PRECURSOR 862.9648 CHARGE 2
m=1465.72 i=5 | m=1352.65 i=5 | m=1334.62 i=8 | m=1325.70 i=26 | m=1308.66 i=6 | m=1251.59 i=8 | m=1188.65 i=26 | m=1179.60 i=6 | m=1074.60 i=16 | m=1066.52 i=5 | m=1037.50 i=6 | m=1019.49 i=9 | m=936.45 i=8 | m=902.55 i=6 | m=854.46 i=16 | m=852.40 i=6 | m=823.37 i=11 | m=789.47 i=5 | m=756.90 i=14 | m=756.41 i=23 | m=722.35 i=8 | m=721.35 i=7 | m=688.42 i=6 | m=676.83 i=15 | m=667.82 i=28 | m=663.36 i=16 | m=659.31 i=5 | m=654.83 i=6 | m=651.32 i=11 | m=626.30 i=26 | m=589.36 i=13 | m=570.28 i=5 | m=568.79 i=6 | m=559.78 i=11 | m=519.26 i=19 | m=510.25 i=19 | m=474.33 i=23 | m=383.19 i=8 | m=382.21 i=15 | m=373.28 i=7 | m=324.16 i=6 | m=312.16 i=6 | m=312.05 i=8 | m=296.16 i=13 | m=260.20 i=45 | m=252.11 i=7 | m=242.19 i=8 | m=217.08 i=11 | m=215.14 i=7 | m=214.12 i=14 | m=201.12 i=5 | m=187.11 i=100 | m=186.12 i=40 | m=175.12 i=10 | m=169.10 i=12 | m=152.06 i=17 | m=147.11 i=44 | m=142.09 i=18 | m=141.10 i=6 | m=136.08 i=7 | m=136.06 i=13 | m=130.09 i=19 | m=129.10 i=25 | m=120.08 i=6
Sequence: NVK[Carboxymethyl]HNGDLTVDTIIK [75%]
Precursor neutral mass: 1723.915 Da
Fragment ions:
260.20: y2
147.11: y1
186.12: a2
667.82: b12-H2O++
1188.65: y11
1325.70: y12
626.30: b11++
129.10: y1-H2O
756.41: y13++
474.33: y4
510.25: b9-H2O++
519.26: b9++
130.09: y1-NH3
1074.60: y10
854.46: prec-NH3++
663.36: y12++
676.83: b12++
382.21: b3-H2O
214.12: b2
589.36: y5
651.32: b5
823.37: b7
559.78: b10-H2O++
217.08: DT internal
1019.49: b9-H2O
936.45: b8
1251.59: b11
383.19: b3-NH3
242.19: y2-H2O
1334.62: b12-H2O
252.11: HN internal
373.28: y3
215.14: LT internal
902.55: y8
324.16: K[Carboxymethyl]H internal
1037.50: b9
568.79: b10++
1308.66: y12-NH3
688.42: y6
654.83: y12-NH3++
1465.72: b13
1352.65: b12
789.47: y7
201.12: TV internal

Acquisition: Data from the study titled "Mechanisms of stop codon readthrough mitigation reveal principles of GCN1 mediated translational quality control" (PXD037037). Species listed for the study: Caenorhabditis elegans and Homo sapiens. Proteolysis was carried out with trypsin. MS/MS on Q Exactive HF, fragmentation by HCD.